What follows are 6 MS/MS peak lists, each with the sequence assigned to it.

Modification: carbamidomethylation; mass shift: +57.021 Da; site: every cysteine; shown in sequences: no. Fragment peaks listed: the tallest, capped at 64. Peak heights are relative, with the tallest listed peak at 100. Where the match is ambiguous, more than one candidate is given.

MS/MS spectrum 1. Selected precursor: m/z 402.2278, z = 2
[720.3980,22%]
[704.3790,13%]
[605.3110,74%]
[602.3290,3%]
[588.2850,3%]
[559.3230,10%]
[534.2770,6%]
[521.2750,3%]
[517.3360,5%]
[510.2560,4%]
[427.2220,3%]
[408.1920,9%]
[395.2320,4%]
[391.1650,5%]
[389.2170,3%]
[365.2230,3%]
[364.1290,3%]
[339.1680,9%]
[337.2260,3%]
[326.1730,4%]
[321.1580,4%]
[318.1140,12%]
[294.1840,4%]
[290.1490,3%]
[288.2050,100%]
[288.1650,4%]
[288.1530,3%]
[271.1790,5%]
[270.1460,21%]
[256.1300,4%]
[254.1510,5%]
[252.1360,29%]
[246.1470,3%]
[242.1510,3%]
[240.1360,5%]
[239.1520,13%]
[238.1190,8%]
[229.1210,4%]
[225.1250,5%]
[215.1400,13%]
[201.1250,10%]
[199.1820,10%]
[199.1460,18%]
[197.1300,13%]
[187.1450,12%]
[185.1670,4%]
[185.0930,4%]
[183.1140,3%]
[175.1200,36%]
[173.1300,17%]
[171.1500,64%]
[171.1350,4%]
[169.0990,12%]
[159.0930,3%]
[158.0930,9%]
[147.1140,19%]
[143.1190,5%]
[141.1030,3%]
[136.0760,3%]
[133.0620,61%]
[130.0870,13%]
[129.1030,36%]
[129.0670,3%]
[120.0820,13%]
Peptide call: VVAMDLR (prob. 0.99)
Mods: none; Monoisotopic mass: 802.4371 Da; Precursor error: +4.9 ppm; Intensity explained: 43%; Observed mass: 802.441 Da
Fragment annotation:
[720.3980,22%] (none)
[704.3790,13%] (y_6)
[605.3110,74%] (y_5)
[602.3290,3%] (none)
[588.2850,3%] (y_5-NH3)
[559.3230,10%] (none)
[534.2770,6%] (y_4)
[521.2750,3%] (none)
[517.3360,5%] (none)
[510.2560,4%] (none)
[427.2220,3%] (none)
[408.1920,9%] (none)
[395.2320,4%] (none)
[391.1650,5%] (none)
[389.2170,3%] (none)
[365.2230,3%] (none)
[364.1290,3%] (none)
[339.1680,9%] (none)
[337.2260,3%] (none)
[326.1730,4%] (none)
[321.1580,4%] (none)
[318.1140,12%] (internal AMD)
[294.1840,4%] (none)
[290.1490,3%] (none)
[288.2050,100%] (y_2)
[288.1650,4%] (none)
[288.1530,3%] (none)
[271.1790,5%] (y_2-NH3)
[270.1460,21%] (none)
[256.1300,4%] (none)
[254.1510,5%] (none)
[252.1360,29%] (none)
[246.1470,3%] (none)
[242.1510,3%] (none)
[240.1360,5%] (none)
[239.1520,13%] (none)
[238.1190,8%] (none)
[229.1210,4%] (internal DL)
[225.1250,5%] (none)
[215.1400,13%] (none)
[201.1250,10%] (internal DL-CO)
[199.1820,10%] (none)
[199.1460,18%] (b_2)
[197.1300,13%] (none)
[187.1450,12%] (none)
[185.1670,4%] (none)
[185.0930,4%] (none)
[183.1140,3%] (none)
[175.1200,36%] (y_1)
[173.1300,17%] (none)
[171.1500,64%] (a_2)
[171.1350,4%] (none)
[169.0990,12%] (none)
[159.0930,3%] (none)
[158.0930,9%] (y_1-NH3)
[147.1140,19%] (none)
[143.1190,5%] (none)
[141.1030,3%] (none)
[136.0760,3%] (none)
[133.0620,61%] (none)
[130.0870,13%] (none)
[129.1030,36%] (none)
[129.0670,3%] (none)
[120.0820,13%] (none)

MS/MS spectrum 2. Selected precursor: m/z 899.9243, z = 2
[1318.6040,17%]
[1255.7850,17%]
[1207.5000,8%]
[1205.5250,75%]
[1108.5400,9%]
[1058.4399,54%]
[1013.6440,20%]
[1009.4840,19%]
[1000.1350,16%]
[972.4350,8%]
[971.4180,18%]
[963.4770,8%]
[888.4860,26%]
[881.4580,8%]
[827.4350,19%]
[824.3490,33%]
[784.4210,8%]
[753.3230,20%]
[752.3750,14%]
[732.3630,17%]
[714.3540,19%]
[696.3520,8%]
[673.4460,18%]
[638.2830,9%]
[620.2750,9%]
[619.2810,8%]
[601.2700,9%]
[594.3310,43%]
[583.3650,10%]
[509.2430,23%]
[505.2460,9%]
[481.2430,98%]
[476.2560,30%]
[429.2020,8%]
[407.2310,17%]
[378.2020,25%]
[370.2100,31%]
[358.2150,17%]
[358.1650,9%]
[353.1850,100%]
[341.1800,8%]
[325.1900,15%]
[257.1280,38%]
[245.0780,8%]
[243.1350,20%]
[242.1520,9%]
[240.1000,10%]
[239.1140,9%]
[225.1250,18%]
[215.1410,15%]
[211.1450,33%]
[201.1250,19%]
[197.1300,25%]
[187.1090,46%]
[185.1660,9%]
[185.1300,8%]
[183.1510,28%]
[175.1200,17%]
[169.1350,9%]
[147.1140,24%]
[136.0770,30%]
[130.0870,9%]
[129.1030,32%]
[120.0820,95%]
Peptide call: [Gln->pyro-Glu]-QIQQLFSFADEMSGSK (prob. 0.99)
Mods: cyclisation to pyroglutamate on the N-terminus; Monoisotopic mass: 1797.8244 Da; Precursor error: +5.4 ppm; Intensity explained: 59%; Observed mass: 1797.834 Da
Fragment annotation:
[1318.6040,17%] (y_12)
[1255.7850,17%] (none)
[1207.5000,8%] (none)
[1205.5250,75%] (y_11)
[1108.5400,9%] (none)
[1058.4399,54%] (y_10)
[1013.6440,20%] (none)
[1009.4840,19%] (none)
[1000.1350,16%] (none)
[972.4350,8%] (none)
[971.4180,18%] (y_9)
[963.4770,8%] (none)
[888.4860,26%] (none)
[881.4580,8%] (none)
[827.4350,19%] (none)
[824.3490,33%] (y_8)
[784.4210,8%] (none)
[753.3230,20%] (y_7)
[752.3750,14%] (none)
[732.3630,17%] (none)
[714.3540,19%] (none)
[696.3520,8%] (none)
[673.4460,18%] (none)
[638.2830,9%] (y_6)
[620.2750,9%] (y_6-H2O)
[619.2810,8%] (none)
[601.2700,9%] (none)
[594.3310,43%] (b_5)
[583.3650,10%] (none)
[509.2430,23%] (y_5)
[505.2460,9%] (none)
[481.2430,98%] (b_4)
[476.2560,30%] (internal QLFS)
[429.2020,8%] (none)
[407.2310,17%] (none)
[378.2020,25%] (y_4)
[370.2100,31%] (internal IQQ)
[358.2150,17%] (none)
[358.1650,9%] (none)
[353.1850,100%] (b_3)
[341.1800,8%] (none)
[325.1900,15%] (a_3)
[257.1280,38%] (internal QQ)
[245.0780,8%] (internal DE)
[243.1350,20%] (none)
[242.1520,9%] (internal IQ)
[240.1000,10%] (none)
[239.1140,9%] (none)
[225.1250,18%] (b_2)
[215.1410,15%] (none)
[211.1450,33%] (none)
[201.1250,19%] (none)
[197.1300,25%] (a_2)
[187.1090,46%] (none)
[185.1660,9%] (none)
[185.1300,8%] (none)
[183.1510,28%] (none)
[175.1200,17%] (none)
[169.1350,9%] (none)
[147.1140,24%] (y_1)
[136.0770,30%] (none)
[130.0870,9%] (y_1-NH3)
[129.1030,32%] (y_1-H2O)
[120.0820,95%] (imm(F))

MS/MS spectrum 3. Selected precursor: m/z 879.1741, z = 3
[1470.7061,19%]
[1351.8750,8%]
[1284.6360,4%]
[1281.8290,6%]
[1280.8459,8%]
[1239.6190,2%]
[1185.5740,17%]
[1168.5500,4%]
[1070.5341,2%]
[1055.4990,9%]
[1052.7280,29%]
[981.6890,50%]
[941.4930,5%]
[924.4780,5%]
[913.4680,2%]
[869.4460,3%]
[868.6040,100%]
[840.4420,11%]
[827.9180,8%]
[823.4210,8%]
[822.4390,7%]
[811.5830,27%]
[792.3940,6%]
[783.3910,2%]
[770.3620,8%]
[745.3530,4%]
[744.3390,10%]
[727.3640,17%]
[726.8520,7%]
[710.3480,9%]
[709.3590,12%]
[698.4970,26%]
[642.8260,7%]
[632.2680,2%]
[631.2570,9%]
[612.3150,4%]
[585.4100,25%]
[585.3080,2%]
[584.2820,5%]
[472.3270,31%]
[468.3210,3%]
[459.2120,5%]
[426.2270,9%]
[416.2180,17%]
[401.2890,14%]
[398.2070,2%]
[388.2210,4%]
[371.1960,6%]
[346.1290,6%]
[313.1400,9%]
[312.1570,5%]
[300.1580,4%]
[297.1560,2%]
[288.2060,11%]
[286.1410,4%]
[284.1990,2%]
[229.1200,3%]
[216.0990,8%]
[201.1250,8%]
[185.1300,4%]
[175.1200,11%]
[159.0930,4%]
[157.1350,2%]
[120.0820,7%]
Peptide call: VTNTPDVLTEDVADLAIGLILALLR (prob. 0.99)
Mods: none; Monoisotopic mass: 2634.4844 Da; Precursor error: +6.1 ppm; Intensity explained: 81%; From protein: Glyoxylate/hydroxypyruvate reductase A HPR2 (HPR2, Q9CA90); Observed mass: 2634.500 Da
Fragment annotation:
[1470.7061,19%] (b_14)
[1351.8750,8%] (y_13)
[1284.6360,4%] (b_12)
[1281.8290,6%] (none)
[1280.8459,8%] (y_12)
[1239.6190,2%] (none)
[1185.5740,17%] (b_11)
[1168.5500,4%] (b_11-NH3)
[1070.5341,2%] (b_10)
[1055.4990,9%] (none)
[1052.7280,29%] (y_10)
[981.6890,50%] (y_9)
[941.4930,5%] (b_9)
[924.4780,5%] (b_9-NH3)
[913.4680,2%] (none)
[869.4460,3%] (none)
[868.6040,100%] (y_8)
[840.4420,11%] (b_8)
[827.9180,8%] (none)
[823.4210,8%] (b_8-NH3)
[822.4390,7%] (b_8-H2O)
[811.5830,27%] (y_7)
[792.3940,6%] (none)
[783.3910,2%] (none)
[770.3620,8%] (none)
[745.3530,4%] (none)
[744.3390,10%] (none)
[727.3640,17%] (b_7)
[726.8520,7%] (none)
[710.3480,9%] (b_7-NH3)
[709.3590,12%] (b_7-H2O)
[698.4970,26%] (y_6)
[642.8260,7%] (none)
[632.2680,2%] (none)
[631.2570,9%] (none)
[612.3150,4%] (none)
[585.4100,25%] (y_5)
[585.3080,2%] (none)
[584.2820,5%] (none)
[472.3270,31%] (y_4)
[468.3210,3%] (none)
[459.2120,5%] (internal LTED)
[426.2270,9%] (none)
[416.2180,17%] (b_4)
[401.2890,14%] (y_3)
[398.2070,2%] (b_4-H2O)
[388.2210,4%] (a_4)
[371.1960,6%] (internal ADLA)
[346.1290,6%] (internal TED)
[313.1400,9%] (none)
[312.1570,5%] (internal PDV)
[300.1580,4%] (internal ADL)
[297.1560,2%] (b_3-H2O)
[288.2060,11%] (y_2)
[286.1410,4%] (internal DVA)
[284.1990,2%] (internal IGL)
[229.1200,3%] (internal DL)
[216.0990,8%] (internal TN)
[201.1250,8%] (b_2)
[185.1300,4%] (internal LA)
[175.1200,11%] (y_1)
[159.0930,4%] (none)
[157.1350,2%] (internal LA-CO)
[120.0820,7%] (none)

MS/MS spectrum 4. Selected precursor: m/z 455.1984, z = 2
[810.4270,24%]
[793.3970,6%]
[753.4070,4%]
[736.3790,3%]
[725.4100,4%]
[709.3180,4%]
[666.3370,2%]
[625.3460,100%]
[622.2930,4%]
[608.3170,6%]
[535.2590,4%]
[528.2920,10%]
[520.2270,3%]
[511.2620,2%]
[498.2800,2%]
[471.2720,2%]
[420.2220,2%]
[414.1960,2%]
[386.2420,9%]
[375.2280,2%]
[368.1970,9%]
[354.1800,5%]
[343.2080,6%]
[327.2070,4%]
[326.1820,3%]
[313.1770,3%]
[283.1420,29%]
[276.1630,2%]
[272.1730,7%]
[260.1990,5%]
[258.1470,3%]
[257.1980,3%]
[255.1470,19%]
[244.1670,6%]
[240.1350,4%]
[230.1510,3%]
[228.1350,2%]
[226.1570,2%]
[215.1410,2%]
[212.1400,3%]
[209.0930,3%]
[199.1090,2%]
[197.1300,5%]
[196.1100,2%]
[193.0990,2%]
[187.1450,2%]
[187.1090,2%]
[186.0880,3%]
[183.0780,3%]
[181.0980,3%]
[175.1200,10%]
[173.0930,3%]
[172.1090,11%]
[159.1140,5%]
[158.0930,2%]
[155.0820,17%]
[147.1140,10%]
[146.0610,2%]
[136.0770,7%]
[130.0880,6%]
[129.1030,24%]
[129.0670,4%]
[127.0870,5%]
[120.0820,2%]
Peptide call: ELM[Oxidation]DEEK (prob. 0.85)
Mods: oxidation on M3; Monoisotopic mass: 908.3797 Da; Precursor error: +2.8 ppm; Intensity explained: 11%; Observed mass: 908.382 Da
Fragment annotation:
[810.4270,24%] (none)
[793.3970,6%] (none)
[753.4070,4%] (none)
[736.3790,3%] (none)
[725.4100,4%] (none)
[709.3180,4%] (none)
[666.3370,2%] (none)
[625.3460,100%] (none)
[622.2930,4%] (none)
[608.3170,6%] (none)
[535.2590,4%] (none)
[528.2920,10%] (none)
[520.2270,3%] (y_4)
[511.2620,2%] (none)
[498.2800,2%] (none)
[471.2720,2%] (none)
[420.2220,2%] (none)
[414.1960,2%] (none)
[386.2420,9%] (none)
[375.2280,2%] (none)
[368.1970,9%] (none)
[354.1800,5%] (none)
[343.2080,6%] (none)
[327.2070,4%] (none)
[326.1820,3%] (none)
[313.1770,3%] (none)
[283.1420,29%] (none)
[276.1630,2%] (none)
[272.1730,7%] (none)
[260.1990,5%] (none)
[258.1470,3%] (y_2-H2O)
[257.1980,3%] (none)
[255.1470,19%] (none)
[244.1670,6%] (none)
[240.1350,4%] (none)
[230.1510,3%] (none)
[228.1350,2%] (none)
[226.1570,2%] (none)
[215.1410,2%] (a_2)
[212.1400,3%] (none)
[209.0930,3%] (none)
[199.1090,2%] (none)
[197.1300,5%] (none)
[196.1100,2%] (none)
[193.0990,2%] (none)
[187.1450,2%] (none)
[187.1090,2%] (none)
[186.0880,3%] (none)
[183.0780,3%] (none)
[181.0980,3%] (none)
[175.1200,10%] (none)
[173.0930,3%] (none)
[172.1090,11%] (none)
[159.1140,5%] (none)
[158.0930,2%] (none)
[155.0820,17%] (none)
[147.1140,10%] (y_1)
[146.0610,2%] (none)
[136.0770,7%] (none)
[130.0880,6%] (y_1-NH3)
[129.1030,24%] (y_1-H2O)
[129.0670,4%] (none)
[127.0870,5%] (none)
[120.0820,2%] (none)

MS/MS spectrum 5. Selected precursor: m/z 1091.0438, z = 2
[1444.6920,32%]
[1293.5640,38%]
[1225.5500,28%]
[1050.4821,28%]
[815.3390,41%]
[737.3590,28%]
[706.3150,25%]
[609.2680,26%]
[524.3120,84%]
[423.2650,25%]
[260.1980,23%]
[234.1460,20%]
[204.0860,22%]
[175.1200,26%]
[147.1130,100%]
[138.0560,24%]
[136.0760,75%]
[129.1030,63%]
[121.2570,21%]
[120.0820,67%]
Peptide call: AAEEAHKEMLDWFVTYIK (prob. 0.90)
Mods: none; Monoisotopic mass: 2180.0612 Da; Precursor error: +5.4 ppm; Intensity explained: 72%; Observed mass: 2180.073 Da
Fragment annotation:
[1444.6920,32%] (y_11)
[1293.5640,38%] (none)
[1225.5500,28%] (b_11)
[1050.4821,28%] (none)
[815.3390,41%] (none)
[737.3590,28%] (b_7)
[706.3150,25%] (b_12^2+)
[609.2680,26%] (b_6)
[524.3120,84%] (y_4)
[423.2650,25%] (y_3)
[260.1980,23%] (y_2)
[234.1460,20%] (none)
[204.0860,22%] (none)
[175.1200,26%] (none)
[147.1130,100%] (y_1)
[138.0560,24%] (none)
[136.0760,75%] (imm(Y))
[129.1030,63%] (y_1-H2O)
[121.2570,21%] (none)
[120.0820,67%] (imm(F))

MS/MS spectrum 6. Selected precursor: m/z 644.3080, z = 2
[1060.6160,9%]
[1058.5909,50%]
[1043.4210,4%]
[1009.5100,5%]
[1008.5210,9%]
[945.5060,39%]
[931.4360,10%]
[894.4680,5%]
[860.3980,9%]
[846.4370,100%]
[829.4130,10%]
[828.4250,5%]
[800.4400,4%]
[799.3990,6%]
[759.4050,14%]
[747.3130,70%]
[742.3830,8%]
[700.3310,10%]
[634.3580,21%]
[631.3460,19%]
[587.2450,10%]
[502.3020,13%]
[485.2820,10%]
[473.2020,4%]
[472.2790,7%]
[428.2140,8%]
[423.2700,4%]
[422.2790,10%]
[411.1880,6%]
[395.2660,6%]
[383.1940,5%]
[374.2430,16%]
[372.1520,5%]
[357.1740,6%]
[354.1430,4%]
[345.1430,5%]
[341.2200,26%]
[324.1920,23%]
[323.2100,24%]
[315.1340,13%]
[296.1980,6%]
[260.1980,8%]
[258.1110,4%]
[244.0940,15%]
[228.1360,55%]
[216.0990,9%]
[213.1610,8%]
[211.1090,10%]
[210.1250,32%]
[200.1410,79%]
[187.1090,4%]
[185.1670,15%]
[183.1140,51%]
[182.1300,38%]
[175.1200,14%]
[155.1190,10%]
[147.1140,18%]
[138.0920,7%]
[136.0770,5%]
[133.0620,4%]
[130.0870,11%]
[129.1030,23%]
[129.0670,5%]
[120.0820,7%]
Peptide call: INEALPGCEER (prob. 0.99)
Mods: only the fixed ones; Monoisotopic mass: 1286.5925 Da; Precursor error: +6.9 ppm; Intensity explained: 29%; From protein: K Homology domain-containing protein (At1g14170, A0A178W8B4); Observed mass: 1286.601 Da
Fragment annotation:
[1060.6160,9%] (none)
[1058.5909,50%] (none)
[1043.4210,4%] (none)
[1009.5100,5%] (none)
[1008.5210,9%] (none)
[945.5060,39%] (none)
[931.4360,10%] (y_8)
[894.4680,5%] (none)
[860.3980,9%] (y_7)
[846.4370,100%] (none)
[829.4130,10%] (none)
[828.4250,5%] (none)
[800.4400,4%] (none)
[799.3990,6%] (none)
[759.4050,14%] (none)
[747.3130,70%] (y_6)
[742.3830,8%] (none)
[700.3310,10%] (none)
[634.3580,21%] (none)
[631.3460,19%] (none)
[587.2450,10%] (none)
[502.3020,13%] (none)
[485.2820,10%] (none)
[473.2020,4%] (none)
[472.2790,7%] (none)
[428.2140,8%] (b_4)
[423.2700,4%] (none)
[422.2790,10%] (none)
[411.1880,6%] (b_4-NH3)
[395.2660,6%] (none)
[383.1940,5%] (none)
[374.2430,16%] (none)
[372.1520,5%] (none)
[357.1740,6%] (none)
[354.1430,4%] (none)
[345.1430,5%] (none)
[341.2200,26%] (none)
[324.1920,23%] (none)
[323.2100,24%] (none)
[315.1340,13%] (internal NEA)
[296.1980,6%] (none)
[260.1980,8%] (none)
[258.1110,4%] (none)
[244.0940,15%] (none)
[228.1360,55%] (b_2)
[216.0990,9%] (none)
[213.1610,8%] (none)
[211.1090,10%] (b_2-NH3)
[210.1250,32%] (b_2-H2O)
[200.1410,79%] (a_2)
[187.1090,4%] (none)
[185.1670,15%] (none)
[183.1140,51%] (none)
[182.1300,38%] (none)
[175.1200,14%] (y_1)
[155.1190,10%] (none)
[147.1140,18%] (none)
[138.0920,7%] (none)
[136.0770,5%] (none)
[133.0620,4%] (none)
[130.0870,11%] (none)
[129.1030,23%] (none)
[129.0670,5%] (none)
[120.0820,7%] (none)

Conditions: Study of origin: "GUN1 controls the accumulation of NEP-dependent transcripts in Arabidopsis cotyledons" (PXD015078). Sample from Arabidopsis thaliana. Proteins were proteolysed with trypsin. Spectra from Q Exactive.